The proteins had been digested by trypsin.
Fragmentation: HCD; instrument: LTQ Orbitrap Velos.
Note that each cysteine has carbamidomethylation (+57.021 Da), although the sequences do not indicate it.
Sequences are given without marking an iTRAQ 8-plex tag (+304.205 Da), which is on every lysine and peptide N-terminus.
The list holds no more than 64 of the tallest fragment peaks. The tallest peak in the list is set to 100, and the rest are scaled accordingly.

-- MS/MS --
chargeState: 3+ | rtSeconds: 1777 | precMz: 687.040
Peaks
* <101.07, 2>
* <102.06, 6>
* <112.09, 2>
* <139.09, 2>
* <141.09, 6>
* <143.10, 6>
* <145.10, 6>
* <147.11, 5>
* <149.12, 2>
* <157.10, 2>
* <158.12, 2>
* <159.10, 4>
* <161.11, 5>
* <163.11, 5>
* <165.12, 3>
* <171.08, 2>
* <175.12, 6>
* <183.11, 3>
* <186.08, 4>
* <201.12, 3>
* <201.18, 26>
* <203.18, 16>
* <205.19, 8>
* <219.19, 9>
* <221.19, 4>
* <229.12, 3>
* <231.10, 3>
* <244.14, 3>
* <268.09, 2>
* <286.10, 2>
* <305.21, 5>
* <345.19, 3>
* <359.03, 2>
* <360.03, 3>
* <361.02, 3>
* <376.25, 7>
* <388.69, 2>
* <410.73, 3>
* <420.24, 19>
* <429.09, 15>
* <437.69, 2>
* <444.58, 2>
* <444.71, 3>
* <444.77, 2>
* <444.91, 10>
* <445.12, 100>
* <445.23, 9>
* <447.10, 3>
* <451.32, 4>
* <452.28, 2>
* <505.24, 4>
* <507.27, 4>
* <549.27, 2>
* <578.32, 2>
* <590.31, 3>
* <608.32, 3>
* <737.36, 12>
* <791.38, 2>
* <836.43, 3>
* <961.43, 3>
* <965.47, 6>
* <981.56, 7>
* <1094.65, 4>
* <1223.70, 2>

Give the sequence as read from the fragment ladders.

The precursor at m/z 687.040, charge 3+, has a neutral mass of 2058.098 Da.

The y ladder begins at 19.018 (water plus a proton) and is read from the C-terminus:
y1 451.32: +432.30 = K(+304.21)
y ion 981.56: +530.24 = a gap, left open
y ion 1094.65: +113.09 = L/I
y ion 1223.70: +129.05 = E
The gap from the last y ion to the whole peptide (MH+) is 835.41, which corresponds to a gap, left open

b ladder as read from the N-terminus, with a proton (1.007) as the base:
b1 420.24: +419.23 = D with the terminal +304.21
b2 507.27: +87.03 = S
b3 608.32: +101.05 = T
b4 737.36: +129.04 = E
b5 836.43: +99.07 = V
b6 965.47: +129.04 = E

Combined: DSTEVEL{530.24}K. These steps give only the mass of each gap. Any L could be I.

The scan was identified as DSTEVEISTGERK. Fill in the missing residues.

STGER weighs 530.245, for the gap of 530.24.
Its calculated mass is 2058.105 Da, and the precursor gives 2058.098.

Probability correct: 0.99
Explained peaks:
420.24 b1
737.36 b4
981.56 y6
965.47 b6
102.06 Imm-E
305.21 intact tag
451.32 y1
1094.65 y7
507.27 b2
590.31 b3-H2O
836.43 b5
608.32 b3
1223.70 y8
112.09 Imm-R-NH3